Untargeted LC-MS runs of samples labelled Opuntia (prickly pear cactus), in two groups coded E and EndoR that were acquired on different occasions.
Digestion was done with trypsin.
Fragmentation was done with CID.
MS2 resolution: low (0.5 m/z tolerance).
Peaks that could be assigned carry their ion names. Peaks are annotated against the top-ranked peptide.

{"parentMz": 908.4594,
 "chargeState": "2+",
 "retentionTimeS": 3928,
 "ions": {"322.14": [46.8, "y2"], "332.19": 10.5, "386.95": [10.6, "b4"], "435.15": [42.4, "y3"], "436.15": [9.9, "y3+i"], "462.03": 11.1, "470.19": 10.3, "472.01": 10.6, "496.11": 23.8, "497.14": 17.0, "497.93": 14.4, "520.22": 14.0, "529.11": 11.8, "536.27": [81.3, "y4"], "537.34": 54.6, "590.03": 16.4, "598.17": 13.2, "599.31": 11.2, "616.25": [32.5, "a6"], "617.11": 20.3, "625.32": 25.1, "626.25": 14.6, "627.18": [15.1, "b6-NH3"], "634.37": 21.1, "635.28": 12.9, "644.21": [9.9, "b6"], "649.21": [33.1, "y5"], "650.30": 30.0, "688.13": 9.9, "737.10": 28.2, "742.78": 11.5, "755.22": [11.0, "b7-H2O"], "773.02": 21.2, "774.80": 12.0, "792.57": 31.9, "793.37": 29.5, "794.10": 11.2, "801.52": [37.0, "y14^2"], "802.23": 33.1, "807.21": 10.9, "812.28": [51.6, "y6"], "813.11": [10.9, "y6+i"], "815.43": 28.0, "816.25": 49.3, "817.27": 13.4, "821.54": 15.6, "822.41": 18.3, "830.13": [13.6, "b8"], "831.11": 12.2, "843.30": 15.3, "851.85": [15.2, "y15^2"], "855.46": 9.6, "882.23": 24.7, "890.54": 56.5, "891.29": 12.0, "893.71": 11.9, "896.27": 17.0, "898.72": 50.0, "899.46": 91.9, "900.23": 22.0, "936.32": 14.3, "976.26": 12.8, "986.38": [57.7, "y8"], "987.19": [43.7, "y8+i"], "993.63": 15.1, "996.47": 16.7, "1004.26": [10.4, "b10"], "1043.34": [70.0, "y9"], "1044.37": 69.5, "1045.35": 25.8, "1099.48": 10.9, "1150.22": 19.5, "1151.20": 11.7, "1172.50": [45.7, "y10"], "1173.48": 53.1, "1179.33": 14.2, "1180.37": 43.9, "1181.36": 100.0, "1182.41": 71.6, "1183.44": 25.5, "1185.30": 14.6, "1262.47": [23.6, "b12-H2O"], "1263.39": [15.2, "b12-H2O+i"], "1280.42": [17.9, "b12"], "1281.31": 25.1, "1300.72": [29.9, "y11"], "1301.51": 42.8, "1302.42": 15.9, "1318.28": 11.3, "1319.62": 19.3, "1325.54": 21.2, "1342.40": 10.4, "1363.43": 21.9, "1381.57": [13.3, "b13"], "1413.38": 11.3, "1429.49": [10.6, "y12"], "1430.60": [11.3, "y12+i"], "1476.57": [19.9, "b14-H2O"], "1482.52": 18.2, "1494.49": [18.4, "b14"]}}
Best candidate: ITTAEQEGSSYLTLFR [confident]
Formula: C80H126N20O28; Monoisotopic mass: 1814.9050 Da; Precursor mass error: -0.4 ppm; Explained intensity: 32%; Bond coverage: 12 of 15; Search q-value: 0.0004; Residues whose order the peaks leave open: T3-A4, F15-R16